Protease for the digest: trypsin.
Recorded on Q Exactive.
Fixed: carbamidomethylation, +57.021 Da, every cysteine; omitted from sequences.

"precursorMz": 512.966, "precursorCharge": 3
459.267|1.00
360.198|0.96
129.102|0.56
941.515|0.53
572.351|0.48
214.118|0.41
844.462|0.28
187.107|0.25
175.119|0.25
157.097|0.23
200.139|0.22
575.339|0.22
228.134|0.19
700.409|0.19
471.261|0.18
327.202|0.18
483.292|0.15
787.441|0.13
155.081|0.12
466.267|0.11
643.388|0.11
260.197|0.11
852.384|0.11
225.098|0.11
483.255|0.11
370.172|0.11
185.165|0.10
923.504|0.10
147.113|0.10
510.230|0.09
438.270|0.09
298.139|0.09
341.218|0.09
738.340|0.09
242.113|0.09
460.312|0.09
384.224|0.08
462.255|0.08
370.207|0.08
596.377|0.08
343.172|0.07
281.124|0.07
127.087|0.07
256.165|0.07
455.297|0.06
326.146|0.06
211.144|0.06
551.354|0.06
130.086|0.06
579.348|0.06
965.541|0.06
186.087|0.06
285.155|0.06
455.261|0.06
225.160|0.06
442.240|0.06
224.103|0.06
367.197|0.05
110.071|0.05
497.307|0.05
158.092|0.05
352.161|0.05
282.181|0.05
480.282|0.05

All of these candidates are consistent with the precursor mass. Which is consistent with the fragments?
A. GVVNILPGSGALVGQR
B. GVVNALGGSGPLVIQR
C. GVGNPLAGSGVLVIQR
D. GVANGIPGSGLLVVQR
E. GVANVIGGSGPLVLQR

It is A, GVVNILPGSGALVGQR. b and y ions matched to peaks: 16 for A, 4 for B, 3 for C, 4 for D and 3 for E.

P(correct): 0.99
Identified fragments:
* 127.087 = internal PG-CO
* 129.102 = a2
* 155.081 = internal PG
* 157.097 = b2
* 158.092 = y1-NH3
* 175.119 = y1
* 186.087 = internal GQ
* 200.139 = internal NI-CO
* 211.144 = internal LP
* 214.118 = internal VN
* 224.103 = internal PGS-H2O
* 228.134 = internal NI
* 242.113 = internal PGS
* 256.165 = b3
* 285.155 = internal VGQ
* 327.202 = internal VNI
* 341.218 = internal NIL
* 343.172 = y3-NH3
* 360.198 = y3
* 370.172 = internal PGSGA
* 370.207 = b4
* 438.270 = internal NILP
* 442.240 = y4-NH3
* 455.297 = a5
* 459.267 = y4
* 462.255 = y10-H2O++
* 466.267 = b5-NH3
* 471.261 = y10++
* 483.255 = internal PGSGAL
* 483.292 = b5
* 572.351 = y5
* 575.339 = y12-H2O++
* 579.348 = b6-NH3
* 596.377 = b6
* 643.388 = y6
* 700.409 = y7
* 787.441 = y8
* 844.462 = y9
* 923.504 = y10-H2O
* 941.515 = y10
* 965.541 = b11